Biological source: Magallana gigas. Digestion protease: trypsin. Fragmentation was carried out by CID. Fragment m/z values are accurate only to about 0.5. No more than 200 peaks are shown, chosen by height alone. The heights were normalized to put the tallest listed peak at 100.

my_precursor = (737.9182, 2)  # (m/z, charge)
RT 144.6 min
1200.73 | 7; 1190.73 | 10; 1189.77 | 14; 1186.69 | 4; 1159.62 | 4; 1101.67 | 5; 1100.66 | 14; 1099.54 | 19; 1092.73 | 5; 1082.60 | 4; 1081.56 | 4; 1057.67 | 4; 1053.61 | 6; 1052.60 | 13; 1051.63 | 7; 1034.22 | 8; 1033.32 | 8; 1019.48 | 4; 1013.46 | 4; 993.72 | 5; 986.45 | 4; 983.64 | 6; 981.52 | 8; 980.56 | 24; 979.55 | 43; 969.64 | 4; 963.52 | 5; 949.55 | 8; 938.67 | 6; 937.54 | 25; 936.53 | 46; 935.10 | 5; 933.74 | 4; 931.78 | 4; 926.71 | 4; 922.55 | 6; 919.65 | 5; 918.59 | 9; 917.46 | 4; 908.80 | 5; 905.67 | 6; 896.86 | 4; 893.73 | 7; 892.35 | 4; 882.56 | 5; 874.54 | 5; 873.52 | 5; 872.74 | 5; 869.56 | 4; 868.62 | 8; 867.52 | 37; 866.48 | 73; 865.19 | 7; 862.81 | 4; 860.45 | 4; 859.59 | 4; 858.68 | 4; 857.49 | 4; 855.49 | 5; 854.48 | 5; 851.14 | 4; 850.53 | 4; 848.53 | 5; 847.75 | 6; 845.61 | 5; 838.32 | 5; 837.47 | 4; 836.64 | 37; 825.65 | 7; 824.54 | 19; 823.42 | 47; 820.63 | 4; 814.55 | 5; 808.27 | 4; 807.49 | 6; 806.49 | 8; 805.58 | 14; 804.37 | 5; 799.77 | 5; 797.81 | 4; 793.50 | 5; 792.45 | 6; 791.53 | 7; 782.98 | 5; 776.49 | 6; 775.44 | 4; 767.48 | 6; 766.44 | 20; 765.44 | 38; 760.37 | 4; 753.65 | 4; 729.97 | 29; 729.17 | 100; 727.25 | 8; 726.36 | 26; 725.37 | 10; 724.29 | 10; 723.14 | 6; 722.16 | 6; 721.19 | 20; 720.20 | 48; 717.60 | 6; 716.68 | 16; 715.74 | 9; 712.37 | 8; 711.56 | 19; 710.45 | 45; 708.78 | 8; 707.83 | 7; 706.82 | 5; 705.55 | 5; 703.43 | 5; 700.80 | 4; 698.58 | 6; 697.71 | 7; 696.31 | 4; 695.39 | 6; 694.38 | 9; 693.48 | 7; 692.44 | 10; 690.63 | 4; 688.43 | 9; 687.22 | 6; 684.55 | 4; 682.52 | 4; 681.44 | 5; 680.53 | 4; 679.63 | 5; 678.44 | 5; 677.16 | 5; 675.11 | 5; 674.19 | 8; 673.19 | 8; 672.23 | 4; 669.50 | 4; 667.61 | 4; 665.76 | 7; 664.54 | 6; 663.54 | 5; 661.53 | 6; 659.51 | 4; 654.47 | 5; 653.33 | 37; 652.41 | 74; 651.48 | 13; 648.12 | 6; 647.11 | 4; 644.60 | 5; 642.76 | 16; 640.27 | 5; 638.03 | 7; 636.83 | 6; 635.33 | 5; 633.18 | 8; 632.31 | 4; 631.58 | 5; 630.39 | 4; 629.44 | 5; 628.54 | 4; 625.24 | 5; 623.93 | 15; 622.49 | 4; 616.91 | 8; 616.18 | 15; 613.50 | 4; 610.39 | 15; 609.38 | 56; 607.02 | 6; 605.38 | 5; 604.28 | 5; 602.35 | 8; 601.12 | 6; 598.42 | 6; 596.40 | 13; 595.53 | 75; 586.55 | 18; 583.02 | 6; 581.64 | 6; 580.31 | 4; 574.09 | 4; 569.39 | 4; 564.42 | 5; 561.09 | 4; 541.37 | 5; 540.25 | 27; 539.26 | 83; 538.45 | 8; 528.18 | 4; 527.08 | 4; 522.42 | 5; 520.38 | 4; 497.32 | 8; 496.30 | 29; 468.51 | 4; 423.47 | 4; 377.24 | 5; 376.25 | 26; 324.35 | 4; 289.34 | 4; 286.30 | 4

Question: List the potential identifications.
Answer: LGDPILTLLYSNR (prob. 99%)

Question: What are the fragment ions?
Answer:
ion	m/z
y3	376.25
y3 isotope	377.24
b5	496.30
b5 isotope	497.32
y4	539.26
y4 isotope	540.25
y10^2	595.53
b6	609.38
b6 isotope	610.39
y5	652.41
y5 isotope	653.33
b7-18	692.44
b7	710.45
b7 isotope	711.56
parent-18^2	729.17
y6	765.44
y6 isotope	766.44
b8-18	805.58
b8-18 isotope	806.49
b8	823.42
b8 isotope	824.54
y7	866.48
y7 isotope	867.52
b9-18	918.59
b9-18 isotope	919.65
b9	936.53
b9 isotope	937.54
y8	979.55
y8 isotope	980.56
b10	1099.54
b10 isotope	1100.66
b11	1186.69
y10	1189.77
y10 isotope	1190.73